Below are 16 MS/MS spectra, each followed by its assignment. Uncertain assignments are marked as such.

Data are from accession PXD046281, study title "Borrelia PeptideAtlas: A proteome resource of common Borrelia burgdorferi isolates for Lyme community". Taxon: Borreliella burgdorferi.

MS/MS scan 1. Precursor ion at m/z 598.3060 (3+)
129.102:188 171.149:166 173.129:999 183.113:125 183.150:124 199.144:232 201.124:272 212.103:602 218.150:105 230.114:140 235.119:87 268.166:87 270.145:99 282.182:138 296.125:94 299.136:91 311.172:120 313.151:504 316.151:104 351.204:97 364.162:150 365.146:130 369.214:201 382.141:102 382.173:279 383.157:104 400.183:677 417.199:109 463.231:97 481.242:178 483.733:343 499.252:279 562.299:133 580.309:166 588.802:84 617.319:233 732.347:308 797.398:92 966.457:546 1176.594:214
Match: no reliable match

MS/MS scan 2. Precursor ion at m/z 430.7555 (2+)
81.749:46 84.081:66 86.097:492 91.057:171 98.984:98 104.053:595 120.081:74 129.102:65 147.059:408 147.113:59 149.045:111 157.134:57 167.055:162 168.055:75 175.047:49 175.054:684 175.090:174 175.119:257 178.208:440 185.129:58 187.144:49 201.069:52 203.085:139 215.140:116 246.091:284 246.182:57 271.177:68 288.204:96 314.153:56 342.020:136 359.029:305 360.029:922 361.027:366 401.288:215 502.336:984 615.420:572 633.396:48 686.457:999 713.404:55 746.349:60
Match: [Acetyl]-MAITLLR at M+1
ID confidence: 0.90
PTMs: acetylation on the N-terminus; Theoretical neutral mass: 858.4997 Da
Peak labels: 86.097 (immonium L/I), 104.053 (immonium M), 157.134 (AI-CO internal), 175.119 (y(1)), 185.129 (AI internal), 187.144 (IT-CO internal), 215.140 (IT internal), 271.177 (y(2)-NH3), 288.204 (y(2)), 401.288 (y(3)), 502.336 (y(4)), 615.420 (y(5)), 686.457 (y(6))

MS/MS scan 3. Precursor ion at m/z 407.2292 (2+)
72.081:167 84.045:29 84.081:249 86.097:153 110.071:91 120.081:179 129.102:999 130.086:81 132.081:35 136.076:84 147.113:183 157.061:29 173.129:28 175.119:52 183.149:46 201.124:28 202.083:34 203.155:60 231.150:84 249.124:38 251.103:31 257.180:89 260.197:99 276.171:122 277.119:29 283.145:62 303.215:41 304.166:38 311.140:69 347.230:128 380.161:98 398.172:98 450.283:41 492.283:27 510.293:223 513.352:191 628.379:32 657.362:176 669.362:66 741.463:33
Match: NAN[Deamidated]PIRK
ID confidence: 0.75
Lower-ranked matches: N[Deamidated]ANPIRK (confidence 0.15)
Peak labels, taking the likeliest candidate: 84.081 (immonium K-NH3), 86.097 (immonium L/I), 129.102 (y(1)-H2O), 130.086 (y(1)-NH3), 147.113 (y(1)), 257.180 (y(4)++), 303.215 (y(2)), 380.161 (b(4)-H2O), 398.172 (b(4)), 513.352 (y(4)), 628.379 (y(5))

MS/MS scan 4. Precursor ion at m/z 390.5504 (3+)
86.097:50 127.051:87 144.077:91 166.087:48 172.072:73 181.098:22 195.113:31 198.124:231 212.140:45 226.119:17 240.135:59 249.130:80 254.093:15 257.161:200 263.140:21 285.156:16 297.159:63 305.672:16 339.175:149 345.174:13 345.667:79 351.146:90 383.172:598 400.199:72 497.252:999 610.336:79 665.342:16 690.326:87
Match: unidentified

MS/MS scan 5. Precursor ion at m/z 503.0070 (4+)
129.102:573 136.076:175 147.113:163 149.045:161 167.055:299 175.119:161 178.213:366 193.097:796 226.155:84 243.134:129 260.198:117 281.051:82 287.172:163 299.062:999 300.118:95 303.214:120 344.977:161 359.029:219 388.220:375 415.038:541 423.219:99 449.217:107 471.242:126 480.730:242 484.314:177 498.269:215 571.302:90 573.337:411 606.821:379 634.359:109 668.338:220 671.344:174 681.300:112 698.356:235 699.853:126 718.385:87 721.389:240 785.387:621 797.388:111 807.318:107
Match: no confident match

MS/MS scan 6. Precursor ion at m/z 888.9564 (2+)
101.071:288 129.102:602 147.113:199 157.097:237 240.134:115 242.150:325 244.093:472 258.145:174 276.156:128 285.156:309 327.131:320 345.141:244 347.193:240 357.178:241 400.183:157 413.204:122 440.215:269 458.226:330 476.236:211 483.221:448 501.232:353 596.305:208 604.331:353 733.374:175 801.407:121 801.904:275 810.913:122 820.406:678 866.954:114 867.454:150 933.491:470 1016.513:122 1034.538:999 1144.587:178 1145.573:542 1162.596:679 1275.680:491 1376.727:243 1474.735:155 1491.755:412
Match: [Acetyl]-IQ[Deamidated]DTLQTLSEKEAEK at M+1
ID confidence: 0.90
PTMs: acetylation on the N-terminus and deamidation on Q2; Theoretical neutral mass: 1774.8836 Da
Peak labels: 101.071 (immonium Q), 129.102 (y(1)-H2O), 147.113 (y(1)), 242.150 (LQ internal), 258.145 (y(2)-H2O), 276.156 (y(2)), 347.193 (y(3)), 458.226 (y(4)-H2O), 476.236 (y(4)), 604.331 (y(5)), 733.374 (y(6)), 801.904 (y(14)-H2O++), 820.406 (y(7)), 933.491 (y(8)), 1034.538 (y(9)), 1144.587 (y(10)-H2O), 1145.573 (y(10)-NH3), 1162.596 (y(10)), 1275.680 (y(11)), 1376.727 (y(12)), 1474.735 (y(13)-NH3), 1491.755 (y(13))

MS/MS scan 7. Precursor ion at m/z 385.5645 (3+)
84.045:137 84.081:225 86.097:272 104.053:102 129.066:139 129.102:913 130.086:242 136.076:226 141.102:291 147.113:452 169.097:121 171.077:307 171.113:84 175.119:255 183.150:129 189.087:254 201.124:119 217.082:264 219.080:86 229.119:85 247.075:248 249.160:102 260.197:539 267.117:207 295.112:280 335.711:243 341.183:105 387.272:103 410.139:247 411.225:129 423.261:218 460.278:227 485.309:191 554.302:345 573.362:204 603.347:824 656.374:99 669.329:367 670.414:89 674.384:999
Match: unidentified

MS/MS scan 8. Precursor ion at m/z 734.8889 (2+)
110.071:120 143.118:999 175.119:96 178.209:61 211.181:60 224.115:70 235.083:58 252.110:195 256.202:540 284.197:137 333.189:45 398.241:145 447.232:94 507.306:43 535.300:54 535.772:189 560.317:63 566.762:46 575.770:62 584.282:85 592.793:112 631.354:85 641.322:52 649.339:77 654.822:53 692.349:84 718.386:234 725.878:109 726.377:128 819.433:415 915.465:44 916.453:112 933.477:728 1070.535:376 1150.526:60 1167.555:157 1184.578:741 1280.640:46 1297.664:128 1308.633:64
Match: unidentified

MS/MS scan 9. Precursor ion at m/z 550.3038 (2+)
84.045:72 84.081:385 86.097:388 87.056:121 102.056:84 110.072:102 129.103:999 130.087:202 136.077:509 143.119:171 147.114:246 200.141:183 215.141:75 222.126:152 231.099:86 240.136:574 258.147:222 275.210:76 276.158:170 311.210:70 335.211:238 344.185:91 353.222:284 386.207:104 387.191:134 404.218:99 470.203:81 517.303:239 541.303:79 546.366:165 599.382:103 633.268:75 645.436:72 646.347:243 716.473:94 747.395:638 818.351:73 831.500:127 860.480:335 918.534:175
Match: [Glu->pyro-Glu]-EKITEELQK
ID confidence: 0.70
Lower-ranked matches: none of these (confidence 0.30)
Peak labels: 84.045 (a(1)), 84.081 (immonium K-NH3), 86.097 (immonium L/I), 102.056 (immonium E), 129.103 (y(1)-H2O), 130.087 (y(1)-NH3), 147.114 (y(1)), 215.141 (IT internal), 222.126 (b(2)-H2O), 231.099 (TE internal), 240.136 (b(2)), 258.147 (y(2)-NH3), 335.211 (b(3)-H2O), 344.185 (ITE internal), 353.222 (b(3)), 404.218 (b(7)-H2O++), 517.303 (y(4)), 541.303 (prec-H2O++), 646.347 (y(5)), 747.395 (y(6)), 860.480 (y(7))

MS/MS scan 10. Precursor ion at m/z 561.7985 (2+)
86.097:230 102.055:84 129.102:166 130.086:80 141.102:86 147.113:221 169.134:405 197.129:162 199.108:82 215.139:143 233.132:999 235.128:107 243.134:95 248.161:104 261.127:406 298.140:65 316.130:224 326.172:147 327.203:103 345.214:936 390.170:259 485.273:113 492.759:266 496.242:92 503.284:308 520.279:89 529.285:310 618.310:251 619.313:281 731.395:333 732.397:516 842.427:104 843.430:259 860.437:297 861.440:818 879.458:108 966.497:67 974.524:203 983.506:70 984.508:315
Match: [Acetyl]-LSVYNLENK at M+1
ID confidence: 0.99
PTMs: acetylation on the N-terminus; Theoretical neutral mass: 1120.5764 Da
Peak labels: 86.097 (immonium L/I), 102.055 (immonium E), 129.102 (y(1)-H2O), 130.086 (y(1)-NH3), 147.113 (y(1)), 215.139 (a(2)), 243.134 (b(2)), 485.273 (y(4)-H2O), 503.284 (y(4)), 619.313 (b(5)), 732.397 (b(6)), 843.430 (b(7)-H2O), 861.440 (b(7)), 879.458 (y(7)), 966.497 (y(8))

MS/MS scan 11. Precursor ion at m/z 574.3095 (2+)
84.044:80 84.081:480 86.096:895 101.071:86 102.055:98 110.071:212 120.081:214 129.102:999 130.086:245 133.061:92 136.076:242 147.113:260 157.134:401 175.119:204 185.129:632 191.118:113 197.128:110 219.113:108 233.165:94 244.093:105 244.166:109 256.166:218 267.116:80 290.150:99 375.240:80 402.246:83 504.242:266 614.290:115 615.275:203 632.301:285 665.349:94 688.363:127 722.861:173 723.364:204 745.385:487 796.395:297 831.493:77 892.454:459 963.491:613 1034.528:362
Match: no reliable match

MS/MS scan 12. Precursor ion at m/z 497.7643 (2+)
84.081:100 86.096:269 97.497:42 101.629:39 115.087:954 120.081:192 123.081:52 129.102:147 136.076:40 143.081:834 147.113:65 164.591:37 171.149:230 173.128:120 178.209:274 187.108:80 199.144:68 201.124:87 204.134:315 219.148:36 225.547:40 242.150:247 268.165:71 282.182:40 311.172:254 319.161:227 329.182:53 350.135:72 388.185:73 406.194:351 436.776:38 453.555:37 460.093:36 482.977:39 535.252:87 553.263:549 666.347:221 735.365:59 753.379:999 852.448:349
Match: [Acetyl]-VVSLFSDGK at M+1
ID confidence: 0.90
PTMs: acetylation on the N-terminus; Theoretical neutral mass: 992.5179 Da
Peak labels: 84.081 (immonium K-NH3), 86.096 (immonium L/I), 120.081 (immonium F), 129.102 (y(1)-H2O), 147.113 (y(1)), 173.128 (SL-CO internal), 187.108 (y(2)-NH3), 201.124 (SL internal), 204.134 (y(2)), 319.161 (y(3)), 350.135 (FSD internal), 388.185 (y(4)-H2O), 406.194 (y(4)), 535.252 (y(5)-H2O), 553.263 (y(5)), 666.347 (y(6)), 735.365 (y(7)-H2O), 753.379 (y(7)), 852.448 (y(8))

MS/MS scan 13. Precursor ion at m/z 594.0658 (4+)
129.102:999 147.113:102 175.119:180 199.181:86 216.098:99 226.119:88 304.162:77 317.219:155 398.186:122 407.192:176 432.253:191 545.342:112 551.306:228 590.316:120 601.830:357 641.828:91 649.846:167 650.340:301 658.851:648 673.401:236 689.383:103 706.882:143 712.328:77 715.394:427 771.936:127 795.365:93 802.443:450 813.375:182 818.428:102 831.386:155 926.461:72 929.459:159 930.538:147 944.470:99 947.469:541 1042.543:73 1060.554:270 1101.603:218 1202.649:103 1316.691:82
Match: unknown

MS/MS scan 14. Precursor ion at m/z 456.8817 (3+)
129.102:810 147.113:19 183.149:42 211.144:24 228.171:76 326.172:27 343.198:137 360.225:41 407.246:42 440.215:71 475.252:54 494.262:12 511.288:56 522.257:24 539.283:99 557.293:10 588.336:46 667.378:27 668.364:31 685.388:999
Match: no confident match

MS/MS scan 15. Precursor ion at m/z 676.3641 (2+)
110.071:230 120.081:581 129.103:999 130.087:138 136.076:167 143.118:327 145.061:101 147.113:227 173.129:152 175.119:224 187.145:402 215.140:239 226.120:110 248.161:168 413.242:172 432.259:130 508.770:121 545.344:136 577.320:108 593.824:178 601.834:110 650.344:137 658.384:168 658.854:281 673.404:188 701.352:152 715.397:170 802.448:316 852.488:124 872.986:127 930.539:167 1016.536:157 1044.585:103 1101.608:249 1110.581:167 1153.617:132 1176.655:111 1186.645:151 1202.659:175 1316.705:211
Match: no reliable match

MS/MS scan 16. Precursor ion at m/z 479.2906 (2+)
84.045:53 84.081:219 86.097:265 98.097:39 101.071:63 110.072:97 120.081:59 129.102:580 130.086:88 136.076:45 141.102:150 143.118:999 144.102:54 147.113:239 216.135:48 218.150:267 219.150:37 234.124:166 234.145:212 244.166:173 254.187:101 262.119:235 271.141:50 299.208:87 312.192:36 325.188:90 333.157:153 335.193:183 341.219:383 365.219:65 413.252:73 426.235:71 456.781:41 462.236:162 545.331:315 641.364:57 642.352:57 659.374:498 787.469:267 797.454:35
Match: [Acetyl]-KKALQEAK
ID confidence: 0.99
PTMs: acetylation on the N-terminus; Theoretical neutral mass: 956.5655 Da
Peak labels: 84.045 (immonium E-H2O), 84.081 (immonium K-NH3), 86.097 (immonium L/I), 101.071 (immonium Q), 129.102 (y(1)-H2O), 130.086 (y(1)-NH3), 143.118 (a(1)), 147.113 (y(1)), 218.150 (y(2)), 219.150 (y(2) iso1), 299.208 (b(2)), 641.364 (y(6)-H2O), 642.352 (y(6)-NH3), 659.374 (y(6)), 787.469 (y(7))